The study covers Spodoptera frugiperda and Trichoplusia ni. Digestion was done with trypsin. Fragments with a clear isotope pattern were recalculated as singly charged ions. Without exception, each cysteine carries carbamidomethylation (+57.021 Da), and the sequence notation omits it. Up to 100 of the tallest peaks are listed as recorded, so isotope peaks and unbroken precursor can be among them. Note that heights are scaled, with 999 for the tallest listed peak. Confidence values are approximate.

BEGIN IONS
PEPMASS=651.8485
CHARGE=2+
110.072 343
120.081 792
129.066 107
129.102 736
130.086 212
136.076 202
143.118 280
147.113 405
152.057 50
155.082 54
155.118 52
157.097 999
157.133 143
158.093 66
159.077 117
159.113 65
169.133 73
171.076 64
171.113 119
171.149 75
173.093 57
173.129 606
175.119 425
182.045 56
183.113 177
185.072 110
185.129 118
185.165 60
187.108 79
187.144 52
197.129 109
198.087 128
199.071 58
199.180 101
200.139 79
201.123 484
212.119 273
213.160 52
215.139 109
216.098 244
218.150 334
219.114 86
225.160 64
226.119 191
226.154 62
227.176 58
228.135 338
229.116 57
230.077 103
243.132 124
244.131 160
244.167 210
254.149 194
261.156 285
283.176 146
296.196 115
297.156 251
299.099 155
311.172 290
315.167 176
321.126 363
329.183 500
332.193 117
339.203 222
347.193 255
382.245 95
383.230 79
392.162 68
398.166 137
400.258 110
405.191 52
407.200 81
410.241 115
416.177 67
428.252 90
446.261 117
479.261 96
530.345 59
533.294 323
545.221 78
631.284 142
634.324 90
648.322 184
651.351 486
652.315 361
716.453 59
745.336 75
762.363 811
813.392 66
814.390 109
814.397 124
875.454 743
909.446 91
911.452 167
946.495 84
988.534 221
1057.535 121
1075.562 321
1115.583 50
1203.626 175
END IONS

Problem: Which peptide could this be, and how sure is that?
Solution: VGASLINDSVEAK - secure, 99%

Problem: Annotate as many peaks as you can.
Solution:
147.113,y(1)
218.150,y(2)
347.193,y(3)
446.261,y(4)
533.294,y(5)
648.322,y(6)
762.363,y(7)
875.454,y(8)
988.534,y(9)
1075.562,y(10)
1203.626,y(12)
157.097,b(2)
228.135,b(3)
315.167,b(4)
428.252,b(5)
130.086,y(1)-NH3
201.123,y(2)-NH3
329.183,y(3)-H2O
745.336,y(7)-NH3
297.156,b(4)-H2O
410.241,b(5)-H2O
129.102,a(2)
200.139,a(3)
400.258,a(5)
129.066,int GA
159.077,int AS
159.113,int SV-CO
187.108,int SV
198.087,int GAS-H2O
199.180,int LI-CO
216.098,int GAS
227.176,int LI
230.077,int ND
416.177,int NDSV

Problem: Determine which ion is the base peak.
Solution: Identity of m/z 157.097: b(2) - the first 2 residues (VG), charge 1+.

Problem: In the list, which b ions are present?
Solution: b2, b3, b4 and b5.